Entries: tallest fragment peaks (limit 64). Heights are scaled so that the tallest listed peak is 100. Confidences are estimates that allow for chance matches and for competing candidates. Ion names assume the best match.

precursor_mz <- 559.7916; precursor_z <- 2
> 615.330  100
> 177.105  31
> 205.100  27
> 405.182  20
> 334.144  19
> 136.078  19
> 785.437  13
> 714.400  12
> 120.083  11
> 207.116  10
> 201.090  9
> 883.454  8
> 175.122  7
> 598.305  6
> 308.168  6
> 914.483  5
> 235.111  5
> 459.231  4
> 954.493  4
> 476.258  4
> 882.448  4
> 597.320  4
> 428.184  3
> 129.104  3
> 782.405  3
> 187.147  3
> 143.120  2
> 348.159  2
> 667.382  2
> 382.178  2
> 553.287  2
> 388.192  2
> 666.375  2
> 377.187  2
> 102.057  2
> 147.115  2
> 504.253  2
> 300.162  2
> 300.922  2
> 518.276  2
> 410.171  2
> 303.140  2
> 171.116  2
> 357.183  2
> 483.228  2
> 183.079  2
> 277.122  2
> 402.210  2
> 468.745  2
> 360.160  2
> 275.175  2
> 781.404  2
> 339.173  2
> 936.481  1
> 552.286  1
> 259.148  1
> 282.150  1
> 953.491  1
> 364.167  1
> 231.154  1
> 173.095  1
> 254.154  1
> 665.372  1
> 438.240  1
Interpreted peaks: y1 +R = 175.122, y4 +TQN = 518.276, y5 +P = 615.330, y5²⁺ = 308.168, y6 +V = 714.400, y7 +A = 785.437, y8 +E = 914.483, b2 +GF = 205.100, b3 +E = 334.144, b4 +A = 405.182, b5 +V = 504.253, y5-H2O = 597.320, y5-NH3 = 598.305, a2 = 177.105, a4 = 377.187, a5 = 476.258, int AV-CO = 143.120, int AV = 171.116, int EA-CO = 173.095, int EA-H2O = 183.079, int EA = 201.090, int FE = 277.122, int EAV-H2O = 282.150, int EAV = 300.162, int FEA = 348.159, E immonium = 102.057, F immonium = 120.083
Top candidate: GFEAVPTQNR
Confidence: secure
Lower-ranked matches: nothing close
PTMs: none
Formula: C48H75N15O16
Bond coverage: 6 of 9
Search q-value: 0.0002
From protein: dUTP diphosphatase (dut, A0A1D2K4F2)
Protein positions: 5-14
Protein's organism: Brochothrix thermosphacta
Observed mass: 1117.569 Da
Stretches of unproven order: G1-F2, T7-N9
Likely also present: YATDINYGAK (2+), giving y1 = 147.115, b2 = 235.111, y3 = 275.175, y4 = 438.240, y5 = 552.286, y6 = 665.372

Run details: Sample details: material: bacterial cells; medium: meat simulation medium; time: exponential growth phase. The peptides result from digestion with trypsin. The instrument in this experiment was Q Exactive HF-X; ions were fragmented by HCD.